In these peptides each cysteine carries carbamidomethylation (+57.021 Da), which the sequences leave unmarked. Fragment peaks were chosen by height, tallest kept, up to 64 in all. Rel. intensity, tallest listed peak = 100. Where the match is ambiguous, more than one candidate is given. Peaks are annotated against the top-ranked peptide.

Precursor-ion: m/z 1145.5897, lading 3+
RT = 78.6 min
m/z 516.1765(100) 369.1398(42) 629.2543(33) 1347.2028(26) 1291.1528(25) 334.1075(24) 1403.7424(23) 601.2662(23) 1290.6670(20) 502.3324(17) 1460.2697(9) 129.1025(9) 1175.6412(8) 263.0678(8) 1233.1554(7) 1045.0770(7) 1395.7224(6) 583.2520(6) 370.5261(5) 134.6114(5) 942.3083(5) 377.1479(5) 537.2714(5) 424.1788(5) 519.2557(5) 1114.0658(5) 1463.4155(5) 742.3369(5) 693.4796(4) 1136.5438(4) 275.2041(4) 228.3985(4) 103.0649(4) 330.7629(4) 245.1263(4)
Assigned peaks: y2 +KK at 275.2041 | y4 +NL at 502.3324 | y19++ at 1045.0770 | y21++ +NF at 1175.6412 | y22++ +D at 1233.1554 | y23++ +D at 1290.6670 | y24++ +L at 1347.2028 | y25++ +L at 1403.7424 | y26++ +I at 1460.2697 | b4 at 369.1398 | b5 +M[Oxidation] at 516.1765 | b6 +I at 629.2543 | b7 +L at 742.3369 | y1-H2O at 129.1025 | internal-DM[Oxidation] at 263.0678 | internal-ADM[Oxidation] at 334.1075
Proposed peptide: [Gln->pyro-Glu]-QAADM[Oxidation]ILLDDNFASIVTGVEEGRLIFDNLKK
Conf.: 90%
Alternative assignments: nothing close
Chemical formula: C152H244N38O50S; Precursor mass error: +1.0 ppm; Share of listed intensity explained: 72%; Backbone bonds with an ion: 10 of 30; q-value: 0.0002; Order taken from the database: Q1-D4, N11-F12, A13-D27, N28-L29

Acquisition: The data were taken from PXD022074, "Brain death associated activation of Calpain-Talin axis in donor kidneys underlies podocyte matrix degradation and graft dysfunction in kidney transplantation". The sample derives from Homo sapiens. Recorded for this sample: run type: fraction series; material: kidney cortex biopsy, pooled; fraction: gel slice 07. For digestion, trypsin was used. The instrument was Q Exactive HF.